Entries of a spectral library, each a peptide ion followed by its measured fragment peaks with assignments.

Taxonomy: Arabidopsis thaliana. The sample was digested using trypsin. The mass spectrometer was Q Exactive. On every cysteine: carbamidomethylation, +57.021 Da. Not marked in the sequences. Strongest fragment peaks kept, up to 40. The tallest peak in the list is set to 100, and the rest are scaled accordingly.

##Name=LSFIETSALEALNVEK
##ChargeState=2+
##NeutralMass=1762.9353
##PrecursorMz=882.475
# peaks
129.102|25%[y1-H2O] 136.076|30% 147.112|8%[y1] 159.092|47% 175.119|15%
183.114|8%[b2-H2O] 201.124|24%[b2] 207.113|8%[int SF-CO] 227.101|8% 233.165|51%[int FI-CO]
235.107|17%[int SF] 237.123|32% 243.134|20%[int IE] 258.144|12%[y2-H2O] 261.161|13%[int FI]
265.119|21% 276.155|13%[y2] 314.172|13%[int ALE] 330.181|100%[b3-H2O] 348.192|27%[b3]
375.224|8%[y3] 472.239|9%[y4-NH3] 480.246|18% 489.268|51%[y4] 602.351|27%[y5]
673.388|30%[y6] 700.376|12%[y13-NH3²⁺] 714.346|15% 801.410|22% 802.427|46%[y7]
866.449|13% 915.519|16%[y8] 930.533|11% 938.478|19% 975.518|8%
986.556|15%[y9] 1073.589|24%[y10] 1174.635|35%[y11] 1303.674|30%[y12] 1338.715|22%
$$$$
Conf.: 99%